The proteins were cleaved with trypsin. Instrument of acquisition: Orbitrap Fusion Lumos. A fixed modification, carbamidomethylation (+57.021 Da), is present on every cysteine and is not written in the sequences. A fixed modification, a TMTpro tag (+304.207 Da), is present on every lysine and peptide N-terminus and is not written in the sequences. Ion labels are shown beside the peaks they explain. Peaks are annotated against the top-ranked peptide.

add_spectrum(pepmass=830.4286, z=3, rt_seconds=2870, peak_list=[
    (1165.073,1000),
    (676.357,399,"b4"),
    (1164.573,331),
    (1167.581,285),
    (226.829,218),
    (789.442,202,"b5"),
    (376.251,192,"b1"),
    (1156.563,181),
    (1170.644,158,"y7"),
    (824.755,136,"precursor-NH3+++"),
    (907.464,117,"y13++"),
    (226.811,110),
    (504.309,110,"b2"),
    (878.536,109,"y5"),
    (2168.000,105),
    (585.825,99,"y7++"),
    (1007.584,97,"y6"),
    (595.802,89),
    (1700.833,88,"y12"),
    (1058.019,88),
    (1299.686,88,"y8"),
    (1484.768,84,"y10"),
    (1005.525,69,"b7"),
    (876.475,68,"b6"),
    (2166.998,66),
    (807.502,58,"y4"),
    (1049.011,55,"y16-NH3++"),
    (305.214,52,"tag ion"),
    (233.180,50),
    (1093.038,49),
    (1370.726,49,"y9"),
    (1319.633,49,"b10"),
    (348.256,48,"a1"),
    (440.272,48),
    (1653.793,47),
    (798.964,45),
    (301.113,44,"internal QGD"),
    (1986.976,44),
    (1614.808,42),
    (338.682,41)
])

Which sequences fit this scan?
1. AQGDISENAEYEAAKER (confidence 0.99)

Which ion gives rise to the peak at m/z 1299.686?
m/z 1299.686 represents y8, namely the last 8 residues (EYEAAKER), charge 1+.